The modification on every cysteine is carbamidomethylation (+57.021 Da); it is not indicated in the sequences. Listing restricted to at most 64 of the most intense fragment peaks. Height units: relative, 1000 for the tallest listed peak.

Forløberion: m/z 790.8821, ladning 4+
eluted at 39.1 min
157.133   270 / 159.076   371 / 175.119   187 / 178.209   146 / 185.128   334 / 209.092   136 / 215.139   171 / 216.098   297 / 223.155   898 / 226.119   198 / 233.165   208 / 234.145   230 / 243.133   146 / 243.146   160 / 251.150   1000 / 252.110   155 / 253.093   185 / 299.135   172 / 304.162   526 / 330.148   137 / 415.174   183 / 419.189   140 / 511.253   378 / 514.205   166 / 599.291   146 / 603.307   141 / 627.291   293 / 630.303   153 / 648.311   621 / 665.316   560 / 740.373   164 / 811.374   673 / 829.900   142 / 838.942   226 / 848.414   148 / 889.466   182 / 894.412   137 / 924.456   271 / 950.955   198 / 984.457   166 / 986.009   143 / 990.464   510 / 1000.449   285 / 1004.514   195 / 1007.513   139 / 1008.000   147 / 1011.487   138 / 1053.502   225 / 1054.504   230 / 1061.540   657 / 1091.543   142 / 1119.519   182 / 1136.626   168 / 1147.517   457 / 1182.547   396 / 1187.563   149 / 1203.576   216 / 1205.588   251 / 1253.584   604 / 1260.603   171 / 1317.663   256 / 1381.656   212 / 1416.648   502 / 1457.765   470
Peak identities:
- 234.145: y2 +SK
- 511.253: y4 +NY
- 648.311: y5 +H
- 811.374: y6 +Y
- 924.456: y7 +L
- 1053.502: y8 +E
- 1182.547: y9 +E
- 1253.584: y10 +A
- 627.291: y10^2
- 1416.648: y11 +Y
- 829.900: y13^2 +NK
- 894.412: y14^2 +E
- 950.955: y15^2 +L
- 1007.513: y16^2 +L
- 159.076: b2 +SA
- 1000.449: b9
- 1147.517: b10 +F
- 1260.603: b11 +L
- 1054.504: b18^2
- 630.303: y5-18
- 1119.519: a10
- 415.174: int YHN
- 514.205: int HDNF
Best match: SANTFIHDNFLLENKYAEELYHNYSK
Estimated confidence: 0.99
Alternatives: n/a
Modified residues: none; Elemental formula: C144H206N36O45; Theoretical neutral mass: 3159.4938 Da; Bond coverage: 15 of 25; Order taken from the database: S1-A2, N3-N9, N14-K15, N23-Y24, S25-K26

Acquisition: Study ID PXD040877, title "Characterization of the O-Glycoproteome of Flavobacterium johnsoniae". The sample derives from Flavobacterium johnsoniae UW101. The sample: strain: UW101; extract: SDS-PAGE gel bands, trypsin digest. The peptides result from digestion with trypsin. Spectrometer: Orbitrap Fusion Lumos.